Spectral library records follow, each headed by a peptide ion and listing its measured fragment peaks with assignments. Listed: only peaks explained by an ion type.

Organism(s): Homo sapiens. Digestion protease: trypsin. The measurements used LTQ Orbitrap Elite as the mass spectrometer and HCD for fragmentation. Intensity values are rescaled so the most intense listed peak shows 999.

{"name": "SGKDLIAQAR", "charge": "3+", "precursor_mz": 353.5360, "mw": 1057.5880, "data": [[445.252, 999, "y4+"], [501.267, 510, "b5+"], [374.215, 370, "y3+"], [388.183, 336, "b4+"], [175.119, 311, "y1+"], [246.156, 191, "y2+"], [357.186, 133, "y3-NH3+"], [473.273, 115, "a5+"], [428.226, 101, "y4-NH3+"], [370.172, 89, "b4-H2O+"], [200.103, 89, "int(AQ)"], [229.131, 76, "y2-NH3+"], [158.092, 76, "y1-NH3+"], [112.087, 71, "imm(R-NH3)"], [614.349, 58, "b6+"], [186.124, 53, "int(GK)"]]}
Match probability: 0.99